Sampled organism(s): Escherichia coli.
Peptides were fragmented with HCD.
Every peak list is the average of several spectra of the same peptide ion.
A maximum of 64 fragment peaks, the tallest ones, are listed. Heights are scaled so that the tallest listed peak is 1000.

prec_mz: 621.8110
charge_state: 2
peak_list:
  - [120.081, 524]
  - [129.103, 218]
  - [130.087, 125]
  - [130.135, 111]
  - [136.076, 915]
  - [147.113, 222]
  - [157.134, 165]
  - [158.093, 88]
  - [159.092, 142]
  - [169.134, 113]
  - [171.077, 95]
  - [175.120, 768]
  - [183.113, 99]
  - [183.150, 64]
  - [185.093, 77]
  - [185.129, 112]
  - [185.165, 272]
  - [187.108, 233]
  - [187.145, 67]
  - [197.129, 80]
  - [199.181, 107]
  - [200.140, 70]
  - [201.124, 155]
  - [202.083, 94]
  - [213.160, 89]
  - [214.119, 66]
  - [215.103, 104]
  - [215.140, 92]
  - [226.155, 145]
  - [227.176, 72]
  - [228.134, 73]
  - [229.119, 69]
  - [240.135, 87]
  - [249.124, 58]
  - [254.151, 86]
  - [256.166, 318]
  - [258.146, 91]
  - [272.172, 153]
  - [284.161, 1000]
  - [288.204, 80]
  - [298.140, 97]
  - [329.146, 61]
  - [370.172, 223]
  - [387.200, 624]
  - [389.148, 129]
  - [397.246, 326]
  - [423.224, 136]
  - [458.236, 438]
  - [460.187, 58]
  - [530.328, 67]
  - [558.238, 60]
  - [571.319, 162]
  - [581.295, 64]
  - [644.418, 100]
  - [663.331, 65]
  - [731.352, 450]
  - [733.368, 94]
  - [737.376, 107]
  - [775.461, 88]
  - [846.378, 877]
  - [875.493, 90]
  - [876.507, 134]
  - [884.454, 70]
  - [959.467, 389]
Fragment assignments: y1+ +R 175.120; y3+ +PD 387.200; y4+ +A 458.236; y5+ +L 571.319; y6+ +C(cam) 731.352; y7+ +D 846.378; y8+ +I 959.467; b2+ +(fo)-AA 171.077; b3+ +L 284.161; b4+ +I 397.246; y1-NH3+ 158.093; y3-NH3+ 370.172; a3+ 256.166; internal AL-CO 157.134; internal AL 185.129; internal LI-CO 199.181; internal ID-CO 201.124; internal LI 227.176; internal ID 229.119; internal IDC(cam) 389.148; internal DC(cam)LA 460.187
Top hit: (fo)-AALIDC(cam)LAPDR [very high]
Calculated monoisotopic mass: 1241.6074 Da; Protein match: Outer membrane protein A (ompA, P0A910); Species: Escherichia coli